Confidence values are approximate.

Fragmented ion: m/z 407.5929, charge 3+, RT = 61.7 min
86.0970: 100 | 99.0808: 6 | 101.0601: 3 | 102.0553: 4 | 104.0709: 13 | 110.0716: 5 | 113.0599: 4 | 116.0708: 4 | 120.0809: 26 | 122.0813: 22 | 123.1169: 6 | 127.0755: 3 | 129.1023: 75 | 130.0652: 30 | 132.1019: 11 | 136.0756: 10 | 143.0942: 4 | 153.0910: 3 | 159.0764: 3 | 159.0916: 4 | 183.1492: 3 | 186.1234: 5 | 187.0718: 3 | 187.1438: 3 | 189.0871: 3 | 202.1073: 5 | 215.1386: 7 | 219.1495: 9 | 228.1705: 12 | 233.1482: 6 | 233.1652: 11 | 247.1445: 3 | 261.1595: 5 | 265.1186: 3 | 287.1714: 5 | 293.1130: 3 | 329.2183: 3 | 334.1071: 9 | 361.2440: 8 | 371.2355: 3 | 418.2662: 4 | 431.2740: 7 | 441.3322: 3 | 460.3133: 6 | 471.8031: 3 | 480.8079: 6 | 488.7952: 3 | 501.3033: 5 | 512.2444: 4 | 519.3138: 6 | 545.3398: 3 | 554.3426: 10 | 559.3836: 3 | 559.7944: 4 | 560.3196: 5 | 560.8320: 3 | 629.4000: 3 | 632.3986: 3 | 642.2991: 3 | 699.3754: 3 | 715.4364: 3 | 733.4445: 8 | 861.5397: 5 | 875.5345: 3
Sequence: IFVKTLTGKTI (prob. 0.99)
Mods: none
Elemental formula: C58H101N13O15
Mass error: +2.3 ppm
Bond coverage: 10 of 10
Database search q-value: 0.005
Neutral mass: 1219.757 Da
Matched peaks: 86.0970 -> Imm-L/I, 120.0809 -> Imm-F, 132.1019 -> y1, 159.0764 -> int(TG), 186.1234 -> int(GK), 215.1386 -> y2-H2O, 219.1495 -> int(FV-CO), 228.1705 -> int(VK), 233.1482 -> y2, 233.1652 -> a2, 247.1445 -> int(FV), 261.1595 -> b2, 287.1714 -> int(TGK), 329.2183 -> int(VKT), 361.2440 -> y3, 418.2662 -> y4, 431.2740 -> y8²⁺, 471.8031 -> y9-H2O²⁺, 480.8079 -> y9²⁺, 501.3033 -> y5-H2O, 519.3138 -> y5, 545.3398 -> b10²⁺, 554.3426 -> y10²⁺, 632.3986 -> y6, 715.4364 -> y7-H2O, 733.4445 -> y7, 861.5397 -> y8

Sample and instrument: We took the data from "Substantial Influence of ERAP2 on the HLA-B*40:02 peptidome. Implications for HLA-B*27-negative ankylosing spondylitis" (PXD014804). The sample was taken from Homo sapiens. Sample conditions: strain: HMy2.C1R transfected with HLA-B*40:02; material: B lymphoblastoid cells; extract: HLA class I-bound peptides (W6/32 immunoaffinity, acid elution). The peptides went into the measurement without being digested by a protease. Spectra were acquired by HCD fragmentation; the instrument was Q Exactive.